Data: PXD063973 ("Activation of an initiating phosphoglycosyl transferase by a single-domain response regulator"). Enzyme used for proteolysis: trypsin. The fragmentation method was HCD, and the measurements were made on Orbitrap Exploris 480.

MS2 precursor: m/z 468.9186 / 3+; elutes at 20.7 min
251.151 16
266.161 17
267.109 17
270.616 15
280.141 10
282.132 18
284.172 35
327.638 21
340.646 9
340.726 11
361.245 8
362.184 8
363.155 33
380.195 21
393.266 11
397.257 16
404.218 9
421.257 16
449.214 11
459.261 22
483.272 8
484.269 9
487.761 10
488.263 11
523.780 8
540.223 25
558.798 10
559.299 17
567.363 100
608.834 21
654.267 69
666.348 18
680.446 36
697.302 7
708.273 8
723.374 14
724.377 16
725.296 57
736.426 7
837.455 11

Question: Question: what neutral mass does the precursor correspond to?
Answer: The calculation (m/z − 1.00728) × 3 returns 1403.734 Da.

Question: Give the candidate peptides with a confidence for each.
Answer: HELC[Carbamidomethyl]NALGILHK
Chance of being right: 0.99

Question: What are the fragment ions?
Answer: 251.151 LH internal, 266.161 y2-H2O, 267.109 b2, 270.616 b4++, 284.172 y2, 327.638 b5++, 340.726 y6++, 362.184 b3-H2O, 363.155 b6++, 380.195 b3, 397.257 y3, 421.257 GILH internal, 540.223 b4, 567.363 y5, 654.267 b5, 680.446 y6, 708.273 b6-NH3

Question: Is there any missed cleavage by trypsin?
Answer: Count: 0.